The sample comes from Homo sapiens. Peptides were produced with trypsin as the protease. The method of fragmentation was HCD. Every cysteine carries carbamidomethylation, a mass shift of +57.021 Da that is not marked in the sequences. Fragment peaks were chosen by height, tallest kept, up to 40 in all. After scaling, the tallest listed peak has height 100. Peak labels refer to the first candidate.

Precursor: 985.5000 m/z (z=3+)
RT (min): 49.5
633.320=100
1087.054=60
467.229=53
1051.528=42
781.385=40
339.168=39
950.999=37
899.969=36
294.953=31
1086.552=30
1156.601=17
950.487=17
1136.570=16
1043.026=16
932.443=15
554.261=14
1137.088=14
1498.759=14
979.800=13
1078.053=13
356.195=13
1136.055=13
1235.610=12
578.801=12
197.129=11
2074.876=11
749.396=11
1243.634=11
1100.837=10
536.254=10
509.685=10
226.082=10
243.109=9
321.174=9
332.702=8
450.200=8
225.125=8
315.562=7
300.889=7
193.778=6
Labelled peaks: 321.17 y3 +SSK; 225.13 y4^2+ +Q; 633.32 y6 +PS; 1156.60 y11; 578.80 y11^2+; 749.40 y14^2+ +PPF; 1043.03 y19^2+; 356.20 b3 +QLN; 339.17 b3-NH3; 467.23 b4-NH3; 554.26 b5-NH3; 781.39 b7-H2O; 243.11 internal-NQ
Top hit: QLNQSQ[+0.9840]VAWTGSRPPFPGQQIPSQSSK (uncertain); alternatively Q[+0.9840]LNQSQVAWTGSRPPFPGQQIPSQSSK (outside chance); alternatively QLNQSQVAWTGSRPPFPGQQ[+0.9840]IPSQSSK (outside chance); alternatively QLNQSQVAWTGSRPPFPGQ[+0.9840]QIPSQSSK (outside chance)